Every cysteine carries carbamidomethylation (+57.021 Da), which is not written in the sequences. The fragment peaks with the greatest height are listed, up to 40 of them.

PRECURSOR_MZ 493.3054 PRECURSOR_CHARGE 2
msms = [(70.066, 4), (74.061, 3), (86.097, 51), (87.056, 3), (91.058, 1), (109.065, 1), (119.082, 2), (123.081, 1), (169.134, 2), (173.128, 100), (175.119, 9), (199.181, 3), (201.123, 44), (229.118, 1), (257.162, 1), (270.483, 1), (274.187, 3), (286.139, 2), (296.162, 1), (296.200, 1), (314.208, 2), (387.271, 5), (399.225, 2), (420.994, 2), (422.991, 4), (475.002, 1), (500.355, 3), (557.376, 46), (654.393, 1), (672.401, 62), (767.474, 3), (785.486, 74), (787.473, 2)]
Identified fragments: imm L/I = 86.097; a2+ = 173.128; y1+ = 175.119; b2+ = 201.123; internal LD = 229.118; y2-NH3+ = 257.162; y2+ = 274.187; internal LDG = 286.139; b3-H2O+ = 296.200; b3+ = 314.208; y3+ = 387.271; internal LLDG = 399.225; y4+ = 500.355; y5+ = 557.376; y6-H2O+ = 654.393; y6+ = 672.401; y7-H2O+ = 767.474; y7+ = 785.486
Peptide matches:
1. SLLDGLLVR [99%]
Modified residues: none; Formula: C44H80N12O13; Monoisotopic mass: 984.5968 Da; Backbone bonds with an ion: 7 of 8; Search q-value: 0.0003; Protein match: ATP synthase gamma chain (atpG, Q9HT19); Species: Pseudomonas aeruginosa; Precursor neutral mass: 984.596 Da; Stretches of unproven order: S1-L2

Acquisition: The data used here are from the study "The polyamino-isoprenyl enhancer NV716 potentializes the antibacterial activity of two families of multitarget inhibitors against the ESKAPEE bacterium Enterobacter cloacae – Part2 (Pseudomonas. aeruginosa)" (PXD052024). Material from Pseudomonas aeruginosa BWHPSA046 was analysed. The sample: strain: PAO1; material: total cell lysate; extract: streptavidin enrichment of desthiobiotin-clicked proteins. The enzyme used for digestion was trypsin. Measurements were performed with Q Exactive Plus as the instrument. Charge deconvolution was applied to those fragments whose charge was readable.